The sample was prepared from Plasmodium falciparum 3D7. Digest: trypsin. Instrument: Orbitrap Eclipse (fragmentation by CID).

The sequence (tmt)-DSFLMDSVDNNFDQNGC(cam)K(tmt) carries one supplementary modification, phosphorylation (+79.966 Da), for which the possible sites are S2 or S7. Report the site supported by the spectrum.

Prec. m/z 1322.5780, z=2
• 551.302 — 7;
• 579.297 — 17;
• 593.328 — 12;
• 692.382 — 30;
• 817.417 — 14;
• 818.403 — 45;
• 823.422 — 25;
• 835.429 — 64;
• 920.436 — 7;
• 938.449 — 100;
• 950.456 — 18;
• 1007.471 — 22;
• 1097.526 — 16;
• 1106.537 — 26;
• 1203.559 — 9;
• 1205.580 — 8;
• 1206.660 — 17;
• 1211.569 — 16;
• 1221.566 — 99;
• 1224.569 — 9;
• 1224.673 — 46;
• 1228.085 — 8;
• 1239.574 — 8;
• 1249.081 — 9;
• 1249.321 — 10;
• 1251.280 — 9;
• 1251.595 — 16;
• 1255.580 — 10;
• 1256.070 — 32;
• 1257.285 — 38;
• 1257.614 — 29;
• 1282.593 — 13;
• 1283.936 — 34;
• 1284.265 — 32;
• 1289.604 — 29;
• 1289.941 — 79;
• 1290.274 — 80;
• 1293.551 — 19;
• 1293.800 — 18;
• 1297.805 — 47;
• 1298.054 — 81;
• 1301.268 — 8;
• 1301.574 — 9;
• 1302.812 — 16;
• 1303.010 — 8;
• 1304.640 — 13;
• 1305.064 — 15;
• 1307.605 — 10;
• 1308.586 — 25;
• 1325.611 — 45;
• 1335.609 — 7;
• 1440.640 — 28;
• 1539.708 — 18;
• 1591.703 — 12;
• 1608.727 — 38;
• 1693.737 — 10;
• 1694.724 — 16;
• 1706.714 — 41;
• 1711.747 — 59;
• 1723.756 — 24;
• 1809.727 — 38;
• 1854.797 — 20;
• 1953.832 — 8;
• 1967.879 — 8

The ions b4+ at 692.382, b6+ at 938.449 and y12+ at 1706.714 fit S7 and not S2. S7 is the site: (tmt)-DSFLMDS(ph)VDNNFDQNGC(cam)K(tmt).

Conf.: 99%
Ions assigned: 938.449 = b6+ | 1221.566 = b9-H3PO4+ | 835.429 = y5+ | 1711.747 = b13-H3PO4+ | 1325.611 = y9+ | 818.403 = y5-NH3+ | 1706.714 = y12+ | 1608.727 = y12-H3PO4+ | 1809.727 = b13+ | 692.382 = b4+ | 1440.640 = y10+ | 1106.537 = b8-H3PO4+ | 823.422 = b5+ | 1308.586 = y9-NH3+ | 1723.756 = y13-H3PO4+ | 1007.471 = b7-H3PO4+ | 1854.797 = y14-H3PO4+ | 950.456 = y6+ | 1539.708 = y11+ | 579.297 = b3+ | 1097.526 = y7+ | 1211.569 = y8+ | 593.328 = y3+ | 1307.605 = y9-H2O+ | 1967.879 = y15-H3PO4+ | 551.302 = a3+ | 920.436 = b6-H2O+ | 1335.609 = b10-H3PO4+